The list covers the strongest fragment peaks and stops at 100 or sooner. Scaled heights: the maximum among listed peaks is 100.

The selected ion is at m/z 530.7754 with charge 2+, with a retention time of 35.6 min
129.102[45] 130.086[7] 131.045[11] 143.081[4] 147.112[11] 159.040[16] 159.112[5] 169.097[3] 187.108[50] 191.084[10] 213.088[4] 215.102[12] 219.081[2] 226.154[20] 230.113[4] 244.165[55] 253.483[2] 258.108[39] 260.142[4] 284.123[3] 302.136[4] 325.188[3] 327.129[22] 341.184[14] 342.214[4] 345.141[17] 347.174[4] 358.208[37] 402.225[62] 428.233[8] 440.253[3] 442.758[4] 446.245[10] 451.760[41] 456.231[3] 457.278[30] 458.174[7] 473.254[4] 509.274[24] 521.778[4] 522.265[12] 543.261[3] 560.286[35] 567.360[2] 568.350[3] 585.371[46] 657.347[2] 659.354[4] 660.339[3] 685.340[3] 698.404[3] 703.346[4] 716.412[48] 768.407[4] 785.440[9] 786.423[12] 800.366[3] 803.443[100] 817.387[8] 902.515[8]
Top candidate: [Carbamyl]-DVSMKVNPK - 0.90
Elemental formula: C44H77N13O15S
Monoisotopic mass: 1059.5383 Da
Error: -1.9 ppm
Species: Arabidopsis thaliana
Identified fragments:
147.11  y1 +K
244.17  y2 +P
358.21  y3 +N
457.28  y4 +V
585.37  y5 +K
716.41  y6 +M
803.44  y7 +S
402.23  y7^2
902.52  y8 +V
451.76  y8^2
159.04  b1 +[Carbamyl]-D
258.11  b2 +V
345.14  b3 +S
703.35  b6 +MKV
817.39  b7 +N
129.10  y1-18
130.09  y1-17
226.15  y2-18
341.18  y3-17
440.25  y4-17
568.35  y5-17
785.44  y7-18
786.42  y7-17
442.76  y8-18^2
327.13  b3-18
458.17  b4-18
685.34  b6-18
800.37  b7-17
131.05  a1
230.11  a2
522.27  precursor-17^2
159.11  internal-VS-28
169.10  internal-VS-18
187.11  internal-VS
191.08  internal-SM-28
219.08  internal-SM
260.14  internal-MK
342.21  internal-KVN
347.17  internal-SMK
446.25  internal-VSMK
473.25  internal-MKVN

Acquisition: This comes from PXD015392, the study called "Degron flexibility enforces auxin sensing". organism=Arabidopsis thaliana. Proteolysis: trypsin. Data were collected on Q Exactive Plus.